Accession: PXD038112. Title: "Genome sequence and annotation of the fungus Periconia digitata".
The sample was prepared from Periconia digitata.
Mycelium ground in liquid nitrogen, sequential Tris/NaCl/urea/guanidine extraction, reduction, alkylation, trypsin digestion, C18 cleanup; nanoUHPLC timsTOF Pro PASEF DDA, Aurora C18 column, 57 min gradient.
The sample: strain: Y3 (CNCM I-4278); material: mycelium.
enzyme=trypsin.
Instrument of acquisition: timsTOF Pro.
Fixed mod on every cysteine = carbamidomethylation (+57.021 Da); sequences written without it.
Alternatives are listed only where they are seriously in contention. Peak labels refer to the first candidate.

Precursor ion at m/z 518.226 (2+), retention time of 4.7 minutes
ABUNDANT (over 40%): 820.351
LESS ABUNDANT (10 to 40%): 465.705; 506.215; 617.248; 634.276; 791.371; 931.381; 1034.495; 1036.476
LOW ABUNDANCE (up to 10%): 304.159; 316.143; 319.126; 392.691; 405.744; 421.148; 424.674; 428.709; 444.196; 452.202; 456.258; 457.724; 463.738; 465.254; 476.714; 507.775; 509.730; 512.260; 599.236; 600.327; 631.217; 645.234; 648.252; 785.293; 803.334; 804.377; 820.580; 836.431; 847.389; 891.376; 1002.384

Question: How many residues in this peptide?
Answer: Residue count: 8.

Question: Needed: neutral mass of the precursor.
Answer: 1034.437 Da, i.e. (m/z − 1.00728) × 2.

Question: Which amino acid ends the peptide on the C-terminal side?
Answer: R = arginine.

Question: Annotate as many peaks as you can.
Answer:
y2 +ER 304.159
y4 +SD 506.215
y5 +Q 634.276
y6 +W 820.351
y5-NH3 617.248
y6-NH3 803.334
y7-NH3 931.381
y7-H2O^2 465.705

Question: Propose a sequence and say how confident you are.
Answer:
#1 SQWQSDER (0.98)